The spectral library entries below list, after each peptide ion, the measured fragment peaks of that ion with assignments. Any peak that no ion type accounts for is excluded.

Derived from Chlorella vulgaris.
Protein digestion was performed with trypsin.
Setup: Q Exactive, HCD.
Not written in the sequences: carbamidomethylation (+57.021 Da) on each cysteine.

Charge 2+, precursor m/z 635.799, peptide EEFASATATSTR
102.055	10	a1
112.087	1	Imm-R-NH3
120.081	100	Imm-F
131.082	3	int. AS-CO
141.066	1	int. AS-H2O
158.092	2	y1-NH3
159.076	6	int. AS
173.091	3	int. AT
175.119	9	y1
191.118	10	int. FA-CO
219.112	8	int. FA
231.097	32	a2
241.081	21	b2-H2O
242.113	2	int. SAT-H2O
249.122	2	int. EF-CO
259.092	46	b2
259.140	2	y2-NH3
260.123	2	int. SAT
276.166	3	y2
277.118	2	int. EF
288.134	5	int. FAS-H2O
306.145	4	int. FAS
345.180	2	y7-H2O++
346.172	4	y3-NH3
363.198	6	y3
388.149	30	b3-H2O
388.697	4	y8-H2O++
406.161	10	b3
424.217	2	y9-H2O++
447.219	2	y4-NH3
459.186	6	b4-H2O
464.245	14	y4
477.197	1	b4
535.283	22	y5
546.218	4	b5-H2O
618.324	3	y6-H2O
689.358	3	y7-H2O
707.367	37	y7
776.390	8	y8-H2O
794.399	77	y8
847.428	5	y9-H2O
865.436	45	y9
994.495	3	y10-H2O
1012.505	28	y10
Conf.: very strong

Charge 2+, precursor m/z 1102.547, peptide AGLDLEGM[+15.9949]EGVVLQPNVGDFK
101.071	7	a2
120.081	7	Imm-F
129.102	8	y1-H2O
130.086	3	y1-NH3
143.118	4	int. GL-CO
147.113	6	y1
171.112	2	int. GL
201.123	5	int. LD-CO
212.102	9	int. PN
229.118	6	int. LD
242.150	6	b3
243.134	3	int. LE
286.139	9	int. GLD
294.181	21	y2
300.155	4	int. LEG
311.169	6	int. PNV
316.096	4	int. EGM[+15.9949]-H2O
334.105	4	int. EGM[+15.9949]
339.164	2	b4-H2O
340.161	6	int. QPN
357.176	23	b4
409.209	4	y3
442.267	7	a5
466.229	18	y4
470.260	5	b5
483.218	16	int. PNVGD
565.299	9	y5
581.290	4	b6-H2O
599.303	6	b6
679.337	6	y6
739.358	2	b8-CH4SO
758.381	6	y7-H2O
759.369	6	y7-NH3
776.392	100	y7
886.442	6	y8-H2O
887.425	18	y8-NH3
904.447	9	y8
925.418	3	b10-CH4SO
932.399	4	b9
1017.539	18	y9
1060.489	3	a11
1070.472	3	b11-H2O
1088.494	6	b11
1116.603	16	y10
1169.536	2	b12-H2O
1187.546	4	b12
1215.654	4	y11
1272.696	8	y12
1273.691	8	y12 iso1
1401.711	4	y13
1402.719	5	y13 iso1
1541.797	6	y15-CH4SO
1548.751	2	y14
Conf.: very strong

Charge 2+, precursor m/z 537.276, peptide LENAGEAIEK
101.071	1	int. AG-CO
102.055	21	Imm-E
129.066	3	int. AG
129.102	17	y1-H2O
130.086	10	y1-NH3
147.113	17	y1
157.133	3	int. AI-CO
158.092	11	int. NA-CO
159.077	1	int. GE-CO
169.061	1	int. GE-H2O
185.128	4	int. AI
186.087	12	int. NA
187.071	8	int. GE
201.087	4	int. EA
215.139	100	a2
226.083	7	int. EN-H2O
243.109	3	int. NAG
243.134	50	b2
244.093	6	int. EN
258.108	22	int. AGE
258.144	18	y2-H2O
276.155	21	y2
297.119	4	int. ENA-H2O
314.169	1	int. EAI
315.129	3	int. ENA
329.147	9	int. AGEA
357.177	12	b3
371.193	4	int. GEAI
372.150	7	int. ENAG
389.239	15	y3
428.213	2	b4
460.276	25	y4
589.318	7	y5
646.341	35	y6
657.319	1	a7
668.288	4	b7-NH3
685.317	2	b7
717.377	23	y7
814.390	9	y8-NH3
831.419	56	y8
942.453	8	y9-H2O
943.439	7	y9-NH3
960.461	17	y9
Conf.: very strong